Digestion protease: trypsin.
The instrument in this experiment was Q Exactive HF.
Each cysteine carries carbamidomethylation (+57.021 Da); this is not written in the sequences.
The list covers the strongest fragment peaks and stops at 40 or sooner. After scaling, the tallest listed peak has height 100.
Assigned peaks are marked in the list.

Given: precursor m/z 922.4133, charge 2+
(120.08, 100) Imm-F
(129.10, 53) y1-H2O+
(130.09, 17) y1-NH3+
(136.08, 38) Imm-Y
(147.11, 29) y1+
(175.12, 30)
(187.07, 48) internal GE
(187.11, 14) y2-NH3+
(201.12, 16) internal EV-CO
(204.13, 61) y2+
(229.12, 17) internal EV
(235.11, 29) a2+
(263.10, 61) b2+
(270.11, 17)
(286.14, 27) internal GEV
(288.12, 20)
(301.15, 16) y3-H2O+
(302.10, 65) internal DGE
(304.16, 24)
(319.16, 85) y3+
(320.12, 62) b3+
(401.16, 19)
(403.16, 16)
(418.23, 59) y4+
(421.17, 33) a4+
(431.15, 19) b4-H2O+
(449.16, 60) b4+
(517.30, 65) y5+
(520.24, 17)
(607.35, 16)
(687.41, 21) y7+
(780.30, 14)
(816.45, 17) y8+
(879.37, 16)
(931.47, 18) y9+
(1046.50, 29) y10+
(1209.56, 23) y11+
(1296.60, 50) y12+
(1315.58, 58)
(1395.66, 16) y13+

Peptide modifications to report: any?
The answer is no.

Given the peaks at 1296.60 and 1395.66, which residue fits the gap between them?
Here the gap is 99.06, a match for valine (V) with its residue mass of 99.07.

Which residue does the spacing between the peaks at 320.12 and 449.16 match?
The gap equals 129.04 and corresponds to glutamate (E), which has a residue mass of 129.04.

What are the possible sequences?
1) FDGEVSYDDEGIVVDGK	99%

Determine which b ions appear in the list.
b2, b3 and b4.

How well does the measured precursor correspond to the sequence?
From the calculated m/z, 922.4153, an error of -2.1 ppm follows.

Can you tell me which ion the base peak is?
The peak at m/z 120.08 belongs to Imm-F, i.e. the immonium ion of phenylalanine.